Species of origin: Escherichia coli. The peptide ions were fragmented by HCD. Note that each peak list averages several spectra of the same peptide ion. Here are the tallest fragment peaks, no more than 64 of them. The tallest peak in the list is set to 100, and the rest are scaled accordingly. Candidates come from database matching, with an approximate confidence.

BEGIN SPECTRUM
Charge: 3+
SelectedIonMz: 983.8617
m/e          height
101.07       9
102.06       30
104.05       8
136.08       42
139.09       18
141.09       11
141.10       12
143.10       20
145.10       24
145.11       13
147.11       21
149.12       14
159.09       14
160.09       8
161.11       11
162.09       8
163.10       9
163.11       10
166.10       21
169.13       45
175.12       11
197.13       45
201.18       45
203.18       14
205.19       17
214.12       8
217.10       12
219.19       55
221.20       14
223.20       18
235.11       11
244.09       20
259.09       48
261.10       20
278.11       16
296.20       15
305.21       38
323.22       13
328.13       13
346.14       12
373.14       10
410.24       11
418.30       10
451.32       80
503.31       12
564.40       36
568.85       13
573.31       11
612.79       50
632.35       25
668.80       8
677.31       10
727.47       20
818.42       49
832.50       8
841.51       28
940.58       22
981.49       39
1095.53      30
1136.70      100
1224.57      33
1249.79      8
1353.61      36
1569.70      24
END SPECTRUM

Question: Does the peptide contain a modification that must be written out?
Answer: Yes, it carries an iTRAQ 8-plex tag on the N-terminus and an iTRAQ 8-plex tag on K20.

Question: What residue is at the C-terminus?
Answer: Lysine, written K.

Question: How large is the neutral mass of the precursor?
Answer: 2948.563 Da, found by subtracting 1.00728 from the m/z and multiplying the difference by 3.

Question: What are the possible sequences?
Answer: [iTRAQ8plex]-PTEGEYNEEFSLLPVVNYLK[iTRAQ8plex]
Posterior probability: 0.99
Alternative assignments: -

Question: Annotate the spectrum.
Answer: y1 = 451.32, y2 = 564.40, y3 = 727.47, y4 = 841.51, y5 = 940.58, y7 = 1136.70, y7++ = 568.85, y8 = 1249.79, b2 = 503.31, b3 = 632.35, b5 = 818.42, b6 = 981.49, b7 = 1095.53, b8 = 1224.57, b9 = 1353.61, b11-H2O = 1569.70, int PV-CO = 169.13, int PV = 197.13, int VN = 214.12, int FS-H2O = 217.10, int FS = 235.11, int NE = 244.09, int EE = 259.09, int YN = 278.11, int PVV = 296.20, int NEE = 373.14, int PVVN = 410.24, int PVVNY = 573.31, immonium E = 102.06, immonium Y = 136.08, whole tag = 305.21

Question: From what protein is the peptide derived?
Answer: Phosphoglycerate kinase (pgk, P0A799), residues 63 to 82.

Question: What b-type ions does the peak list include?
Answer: b2, b3, b5, b6, b7, b8 and b9.